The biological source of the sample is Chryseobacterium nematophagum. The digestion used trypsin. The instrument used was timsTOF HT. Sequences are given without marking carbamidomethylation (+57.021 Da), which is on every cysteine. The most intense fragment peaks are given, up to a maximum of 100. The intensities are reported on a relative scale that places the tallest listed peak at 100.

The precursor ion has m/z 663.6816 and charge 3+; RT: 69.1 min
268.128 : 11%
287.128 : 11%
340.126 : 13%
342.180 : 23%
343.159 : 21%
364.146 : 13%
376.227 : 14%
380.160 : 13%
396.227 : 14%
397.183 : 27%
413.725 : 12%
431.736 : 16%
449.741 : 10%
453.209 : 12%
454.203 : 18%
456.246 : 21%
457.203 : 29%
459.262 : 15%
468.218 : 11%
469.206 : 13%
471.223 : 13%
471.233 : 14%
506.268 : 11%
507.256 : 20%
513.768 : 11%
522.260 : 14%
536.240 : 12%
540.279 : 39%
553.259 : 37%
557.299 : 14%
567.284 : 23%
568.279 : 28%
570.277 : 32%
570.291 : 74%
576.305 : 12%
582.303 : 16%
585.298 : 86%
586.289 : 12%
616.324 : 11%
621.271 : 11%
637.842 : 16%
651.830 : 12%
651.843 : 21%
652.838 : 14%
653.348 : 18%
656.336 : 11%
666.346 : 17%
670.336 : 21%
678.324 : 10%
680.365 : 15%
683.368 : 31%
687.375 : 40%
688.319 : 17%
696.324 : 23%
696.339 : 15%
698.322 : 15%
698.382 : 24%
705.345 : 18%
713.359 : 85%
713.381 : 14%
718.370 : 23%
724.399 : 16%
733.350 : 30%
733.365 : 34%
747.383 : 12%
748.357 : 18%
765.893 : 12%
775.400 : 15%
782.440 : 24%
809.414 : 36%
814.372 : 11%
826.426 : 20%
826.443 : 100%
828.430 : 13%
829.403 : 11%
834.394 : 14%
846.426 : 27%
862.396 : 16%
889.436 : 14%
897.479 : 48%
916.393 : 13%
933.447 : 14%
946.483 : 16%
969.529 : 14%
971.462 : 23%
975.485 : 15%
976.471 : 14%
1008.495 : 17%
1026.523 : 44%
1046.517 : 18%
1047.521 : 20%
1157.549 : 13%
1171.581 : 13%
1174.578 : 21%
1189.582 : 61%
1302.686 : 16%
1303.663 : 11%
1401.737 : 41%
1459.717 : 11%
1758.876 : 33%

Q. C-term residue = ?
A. Valine, symbol V.

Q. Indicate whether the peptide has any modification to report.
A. Negative.

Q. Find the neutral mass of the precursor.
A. Take the m/z, subtract 1.00728, multiply what remains by 3, and you get 1988.023 Da.

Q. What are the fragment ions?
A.
int(NNL)	342.180
int(VEN)	343.159
b5-H2O	397.183
int(IVEN)	456.246
int(VENN)	457.203
y4	459.262
b6-H2O	468.218
b6-NH3	469.206
int(ENNL)	471.223
b7-H2O	567.284
b7-NH3	568.279
y5-H2O	570.291
b7	585.298
y6-NH3	670.336
y6	687.375
b8-NH3	696.324
b8	713.359
y7-H2O	782.440
b9-NH3	809.414
b9	826.443
b10	897.479
y8-NH3	946.483
b11-H2O	1008.495
b11	1026.523
b12-H2O	1171.581
b12	1189.582
b13	1302.686
b14	1401.737
b17	1758.876

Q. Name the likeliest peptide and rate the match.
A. GAATNAVQIAEYIVENNLV, probability 99%

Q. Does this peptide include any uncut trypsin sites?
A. The peptide contains none.

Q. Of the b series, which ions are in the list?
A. b7, b8, b9, b10, b11, b12, b13, b14 and b17.

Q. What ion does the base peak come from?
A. What appears at m/z 826.443 is b9, namely the first 9 residues (GAATNAVQI), charge 1+.